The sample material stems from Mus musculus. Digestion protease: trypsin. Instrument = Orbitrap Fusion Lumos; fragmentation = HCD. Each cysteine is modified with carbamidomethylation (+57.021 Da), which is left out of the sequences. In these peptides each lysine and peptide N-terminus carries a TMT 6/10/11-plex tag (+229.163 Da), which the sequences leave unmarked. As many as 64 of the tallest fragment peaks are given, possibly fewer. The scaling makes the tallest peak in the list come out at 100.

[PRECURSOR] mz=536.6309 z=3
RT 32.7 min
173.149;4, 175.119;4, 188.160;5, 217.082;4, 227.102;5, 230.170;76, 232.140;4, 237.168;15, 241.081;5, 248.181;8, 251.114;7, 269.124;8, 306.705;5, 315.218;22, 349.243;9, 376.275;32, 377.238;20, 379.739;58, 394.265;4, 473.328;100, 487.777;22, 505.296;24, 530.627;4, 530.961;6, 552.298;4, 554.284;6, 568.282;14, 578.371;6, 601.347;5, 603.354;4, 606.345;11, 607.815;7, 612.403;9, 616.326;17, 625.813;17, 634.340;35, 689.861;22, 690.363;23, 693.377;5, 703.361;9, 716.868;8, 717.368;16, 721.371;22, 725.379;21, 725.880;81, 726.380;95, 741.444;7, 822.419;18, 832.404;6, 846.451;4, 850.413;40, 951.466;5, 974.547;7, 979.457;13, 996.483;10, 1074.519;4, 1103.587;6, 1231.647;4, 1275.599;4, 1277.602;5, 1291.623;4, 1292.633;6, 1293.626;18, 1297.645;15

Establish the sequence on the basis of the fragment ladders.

With a charge of 3+, the precursor at m/z 536.6309 amounts to 1606.871 Da as a neutral molecule.

y series from the C-terminal end, starting value H2O + H+ (19.018):
y1 376.275: +357.257 = K(+229.16)
y2 473.328: +97.053 = P
y? 974.547: +501.219 = a gap of unknown composition
y? 1103.587: +129.040 = E
y? 1231.647: +128.060 = Q
Interval from the last y ion to the full peptide (MH+): 376.23 = F with the terminal +229.16

b fragments, read from the N-terminus, starting with one proton (1.007):
b1 377.238: +376.231 = F with the terminal +229.16
b2 505.296: +128.058 = Q
b3 634.340: +129.044 = E
b4 721.371: +87.031 = S
b5 850.413: +129.042 = E
b6 979.457: +129.044 = E
Step from the final b ion to the whole peptide (MH+ - H2O): 610.41 = a gap of unknown composition

Between the cleavages of b 979.457 and y 473.328, by the precursor mass: 156.10 = R

Peptide matched to the spectrum: FQESEERPK, computed mass 1606.872 Da.

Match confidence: confident
Peaks accounted for: 217.082 is int. ES | 230.170 is intact tag | 237.168 is y2^2+ | 306.705 is y3-NH3^2+ | 315.218 is y3^2+ | 349.243 is a1 | 376.275 is y1 | 377.238 is b1 | 379.739 is y4^2+ | 473.328 is y2 | 487.777 is y6^2+ | 505.296 is b2 | 530.627 is prec-H2O^3+ | 530.961 is prec-NH3^3+ | 552.298 is y7^2+ | 568.282 is b7^2+ | 606.345 is a3 | 612.403 is y3-NH3 | 616.326 is y8^2+ | 634.340 is b3 | 693.377 is a4 | 703.361 is b4-H2O | 721.371 is b4 | 741.444 is y4-NH3 | 822.419 is a5 | 832.404 is b5-H2O | 850.413 is b5 | 951.466 is a6 | 974.547 is y6 | 979.457 is b6 | 1103.587 is y7 | 1231.647 is y8